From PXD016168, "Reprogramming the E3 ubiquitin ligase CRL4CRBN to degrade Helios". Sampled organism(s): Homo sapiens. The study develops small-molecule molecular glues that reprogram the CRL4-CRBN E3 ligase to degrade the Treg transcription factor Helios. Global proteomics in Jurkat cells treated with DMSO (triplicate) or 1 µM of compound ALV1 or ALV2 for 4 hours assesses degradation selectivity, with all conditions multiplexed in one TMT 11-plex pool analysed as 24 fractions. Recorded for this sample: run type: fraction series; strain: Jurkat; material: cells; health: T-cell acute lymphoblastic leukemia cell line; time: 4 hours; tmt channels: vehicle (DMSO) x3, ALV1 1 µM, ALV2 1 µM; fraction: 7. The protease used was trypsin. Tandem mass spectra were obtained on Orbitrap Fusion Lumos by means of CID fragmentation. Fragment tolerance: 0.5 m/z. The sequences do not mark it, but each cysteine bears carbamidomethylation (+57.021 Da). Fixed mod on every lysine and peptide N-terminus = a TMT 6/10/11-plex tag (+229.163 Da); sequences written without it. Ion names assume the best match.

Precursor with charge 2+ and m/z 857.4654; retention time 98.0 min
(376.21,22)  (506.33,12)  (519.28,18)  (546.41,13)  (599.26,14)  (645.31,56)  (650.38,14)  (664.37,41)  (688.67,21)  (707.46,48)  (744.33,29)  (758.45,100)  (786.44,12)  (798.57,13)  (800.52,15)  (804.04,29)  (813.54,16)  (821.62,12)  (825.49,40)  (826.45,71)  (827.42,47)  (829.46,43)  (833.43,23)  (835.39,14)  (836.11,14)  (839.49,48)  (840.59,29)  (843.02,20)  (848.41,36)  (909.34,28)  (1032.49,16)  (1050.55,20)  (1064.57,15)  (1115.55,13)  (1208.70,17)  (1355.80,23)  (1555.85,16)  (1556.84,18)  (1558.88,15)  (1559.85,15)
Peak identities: y1+ = 376.21; y4+ = 664.37; y8+ = 1064.57; y10+ = 1208.70; y11+ = 1355.80; b2+ = 506.33; b4+ = 650.38; b5+ = 707.46; b8+ = 1050.55; b8-H2O+ = 1032.49; precursor-H2O++ = 848.41
Putative peptide: EFGSGFPVSNSK - high
Mods: only the fixed ones
Chemical formula: C72[13C]8H122N16[15N]2O23
Explained intensity: 25%
Protein match: Lysine-specific demethylase 5D (KDM5D, Q9BY66)
Organism: Homo sapiens
Observed mass: 1712.916 Da
Residues whose order the peaks leave open: G3-S4, F6-V8, S9-S11